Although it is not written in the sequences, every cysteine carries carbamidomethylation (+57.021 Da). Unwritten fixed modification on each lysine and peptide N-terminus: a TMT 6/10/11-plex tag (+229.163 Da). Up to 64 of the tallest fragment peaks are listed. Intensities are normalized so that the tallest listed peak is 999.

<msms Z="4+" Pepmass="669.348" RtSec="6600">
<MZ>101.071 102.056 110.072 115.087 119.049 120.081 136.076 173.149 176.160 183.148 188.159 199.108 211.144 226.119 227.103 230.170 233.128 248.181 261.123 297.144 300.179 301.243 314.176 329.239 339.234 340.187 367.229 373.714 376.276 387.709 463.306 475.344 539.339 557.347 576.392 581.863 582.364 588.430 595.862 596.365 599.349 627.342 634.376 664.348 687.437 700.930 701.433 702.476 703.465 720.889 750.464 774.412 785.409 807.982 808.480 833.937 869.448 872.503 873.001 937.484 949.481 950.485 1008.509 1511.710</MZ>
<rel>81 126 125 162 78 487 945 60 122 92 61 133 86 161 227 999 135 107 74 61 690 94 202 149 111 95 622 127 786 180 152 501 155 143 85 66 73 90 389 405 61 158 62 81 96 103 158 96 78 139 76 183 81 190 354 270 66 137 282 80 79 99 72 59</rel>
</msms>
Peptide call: not identified
Neutral mass: 2673.363 Da

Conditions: The sample comes from Canis lupus familiaris. Recorded for this sample: material: blood plasma. The protease used was trypsin. Analysis was carried out on Q Exactive Plus.